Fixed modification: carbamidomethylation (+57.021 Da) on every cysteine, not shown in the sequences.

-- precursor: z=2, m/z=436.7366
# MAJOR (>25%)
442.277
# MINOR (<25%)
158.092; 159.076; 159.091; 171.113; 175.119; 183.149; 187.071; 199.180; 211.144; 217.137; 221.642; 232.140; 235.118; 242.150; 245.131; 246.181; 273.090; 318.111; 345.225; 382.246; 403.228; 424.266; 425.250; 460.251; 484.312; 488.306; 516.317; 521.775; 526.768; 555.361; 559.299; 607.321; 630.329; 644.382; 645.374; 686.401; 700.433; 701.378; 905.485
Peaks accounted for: 175.119: y1 +R | 232.140: y2 +G | 345.225: y3 +I | 442.277: y4 +P | 221.642: y4^2+ | 555.361: y5 +I | 686.401: y6 +M | 187.071: b2 +DA | 318.111: b3 +M | 158.092: y1-NH3 | 424.266: y4-H2O | 425.250: y4-NH3 | 159.076: a2 | 171.113: int(IG) | 183.149: int(IP-CO) | 211.144: int(IP) | 217.137: int(MI-CO) | 245.131: int(MI)
Leading candidate: DAMIPIGR (prob. 99%)
Modified residues: none | Formula: C37H65N11O11S | Calculated mass: 871.4586 Da | Bond coverage: 6 of 7 | Protein: ATP synthase subunit alpha (atpA, O66907) | Measured neutral mass: 871.459 Da | Cleavage: one end was not made by the enzyme

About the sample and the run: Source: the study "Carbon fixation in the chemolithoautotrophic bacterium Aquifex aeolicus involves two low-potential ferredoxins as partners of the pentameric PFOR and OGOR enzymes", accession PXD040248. The sample derives from Aquifex aeolicus. Sample conditions: strain: VF5; material: cells; medium: SME mineral medium with thiosulfate under H2/CO2; time: late exponential phase; extract: total protein extract (5% SDS), S-Trap digestion. Digestion protease: trypsin. Fragmentation: HCD; instrument: Q Exactive.